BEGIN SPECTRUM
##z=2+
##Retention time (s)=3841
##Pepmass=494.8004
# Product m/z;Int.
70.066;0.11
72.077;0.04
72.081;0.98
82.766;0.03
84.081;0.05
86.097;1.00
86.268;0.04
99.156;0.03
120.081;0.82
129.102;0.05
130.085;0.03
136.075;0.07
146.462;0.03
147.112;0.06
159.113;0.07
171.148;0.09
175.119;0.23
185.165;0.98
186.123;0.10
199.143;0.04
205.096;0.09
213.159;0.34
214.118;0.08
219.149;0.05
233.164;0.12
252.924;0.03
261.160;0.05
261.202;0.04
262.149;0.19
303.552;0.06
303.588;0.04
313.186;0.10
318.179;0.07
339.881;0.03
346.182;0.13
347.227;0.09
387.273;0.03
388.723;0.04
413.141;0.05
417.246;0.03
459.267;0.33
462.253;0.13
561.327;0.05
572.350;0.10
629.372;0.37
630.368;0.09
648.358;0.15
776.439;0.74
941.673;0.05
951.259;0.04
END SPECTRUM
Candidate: LVFGILNGR (99%)
Modified residues: none | Molecular formula: C46H77N13O11 | Monoisotopic mass: 987.5866 Da | Mass error: -0.3 ppm | Explained intensity: 73% | Measured neutral mass: 987.586 Da
Interpreted peaks: 86.097 [immonium L/I] | 185.165 [a2] | 72.081 [immonium V] | 120.081 [immonium F] | 776.439 [y7] | 629.372 [y6] | 213.159 [b2] | 459.267 [y4] | 175.119 [y1] | 346.182 [y3] | 572.350 [y5] | 205.096 [internal-FG] | 318.179 [internal-FGI] | 388.723 [y7^2+] | 417.246 [b4]

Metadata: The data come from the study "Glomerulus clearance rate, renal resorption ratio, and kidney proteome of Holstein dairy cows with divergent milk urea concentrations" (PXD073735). Sampled organism(s): Bos taurus. Recorded for this sample: strain: German Holstein; material: kidney cortex and medulla; medium: total mixed ration, 15% crude protein. The peptides result from digestion with trypsin. The measurements were made on Q Exactive HF.